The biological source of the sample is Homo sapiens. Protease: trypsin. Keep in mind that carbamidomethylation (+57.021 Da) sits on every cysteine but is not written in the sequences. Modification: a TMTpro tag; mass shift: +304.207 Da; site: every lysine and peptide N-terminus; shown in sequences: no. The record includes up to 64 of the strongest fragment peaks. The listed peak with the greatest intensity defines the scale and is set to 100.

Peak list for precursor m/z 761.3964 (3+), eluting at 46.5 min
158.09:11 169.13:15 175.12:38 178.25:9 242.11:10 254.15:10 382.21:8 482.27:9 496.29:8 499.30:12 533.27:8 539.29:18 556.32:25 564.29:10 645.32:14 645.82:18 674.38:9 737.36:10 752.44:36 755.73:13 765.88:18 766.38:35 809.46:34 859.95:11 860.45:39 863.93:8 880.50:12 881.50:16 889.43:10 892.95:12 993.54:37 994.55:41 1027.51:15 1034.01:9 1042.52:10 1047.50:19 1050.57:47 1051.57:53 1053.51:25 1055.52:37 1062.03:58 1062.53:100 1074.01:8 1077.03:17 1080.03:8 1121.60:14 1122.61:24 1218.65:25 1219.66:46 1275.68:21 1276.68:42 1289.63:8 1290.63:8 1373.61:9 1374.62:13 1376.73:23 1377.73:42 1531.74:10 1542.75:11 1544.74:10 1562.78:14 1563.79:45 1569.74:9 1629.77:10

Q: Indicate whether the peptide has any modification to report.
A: Yes, specifically oxidation on P12.

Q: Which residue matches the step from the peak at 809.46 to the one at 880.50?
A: The gap equals 71.04 and corresponds to alanine (A), which has a residue mass of 71.04.

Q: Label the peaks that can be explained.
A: 175.12 = y1, 499.30 = y5, 556.32 = y6, 752.44 = y8, 809.46 = y9, 880.50 = y10, 993.54 = y11, 1050.57 = y12, 1121.60 = y13, 1218.65 = y14, 1275.68 = y15, 1376.73 = y16, 1562.78 = y18, 859.95 = y19^2, 564.29 = b3, 1289.63 = b11, 645.32 = b11^2, 737.36 = b13^2, 765.88 = b14^2, 863.93 = b16^2, 158.09 = y1-17, 482.27 = y5-17, 539.29 = y6-17, 889.43 = b6-17, 1047.50 = b8-17, 755.73 = precursor-17^3, 242.11 = int(AGP(ox)), 254.15 = int(GPV), 645.82 = b11^2 isotope, 994.55 = y11 isotope, 1051.57 = y12 isotope, 1290.63 = b11 isotope

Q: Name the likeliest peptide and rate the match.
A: SGDRGETGPAGP(ox)AGPVGPVGAR [fairly high]